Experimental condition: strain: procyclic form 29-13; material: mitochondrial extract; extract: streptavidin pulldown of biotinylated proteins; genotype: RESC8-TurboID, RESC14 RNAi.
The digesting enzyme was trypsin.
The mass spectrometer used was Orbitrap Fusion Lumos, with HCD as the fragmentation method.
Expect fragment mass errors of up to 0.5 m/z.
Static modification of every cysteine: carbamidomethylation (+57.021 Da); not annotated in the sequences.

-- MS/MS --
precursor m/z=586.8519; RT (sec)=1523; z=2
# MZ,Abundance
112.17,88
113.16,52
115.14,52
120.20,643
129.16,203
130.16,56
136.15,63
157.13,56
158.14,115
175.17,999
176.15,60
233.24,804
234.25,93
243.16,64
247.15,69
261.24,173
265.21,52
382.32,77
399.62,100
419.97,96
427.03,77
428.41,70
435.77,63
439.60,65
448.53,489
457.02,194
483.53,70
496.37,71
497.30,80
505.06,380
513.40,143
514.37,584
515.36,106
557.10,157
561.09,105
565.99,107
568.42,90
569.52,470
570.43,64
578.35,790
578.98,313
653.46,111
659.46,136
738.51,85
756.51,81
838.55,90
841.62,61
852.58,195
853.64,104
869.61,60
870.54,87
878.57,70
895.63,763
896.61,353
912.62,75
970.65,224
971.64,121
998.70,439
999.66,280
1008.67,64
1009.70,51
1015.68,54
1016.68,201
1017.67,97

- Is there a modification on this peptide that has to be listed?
  No, nothing to report.

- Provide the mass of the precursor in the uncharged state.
  Mass (neutral) 1171.689 Da, computed as (m/z − 1.00728) × 2.

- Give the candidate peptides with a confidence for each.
  FLGGKRPIER, probability 0.99

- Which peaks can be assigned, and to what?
  175.17 y1; 514.37 y4; 428.41 y7^2; 912.62 y8; 457.02 y8^2; 513.40 y9^2; 261.24 b2; 659.46 b6; 756.51 b7; 869.61 b8; 998.70 b9; 157.13 y1-H2O; 158.14 y1-NH3; 496.37 y4-H2O; 497.30 y4-NH3; 653.46 y5-NH3; 838.55 y7-NH3; 1008.67 y9-NH3; 243.16 b2-H2O; 738.51 b7-H2O; 852.58 b8-NH3; 233.24 a2; 841.62 a8; 970.65 a9; 515.36 y4 isotope; 853.64 b8-NH3 isotope; 999.66 b9 isotope; 1009.70 y9-NH3 isotope

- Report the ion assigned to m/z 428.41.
  m/z 428.41 is due to y7^2, that is, the last 7 residues (GKRPIER), charge 2+.

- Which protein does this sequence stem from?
  Acetyl-CoA carboxylase, putative (Tb08.10K10.720, Q57YR7), residues 23 to 32.

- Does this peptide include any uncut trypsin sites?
  Missed cleavage count: 1; located after K5.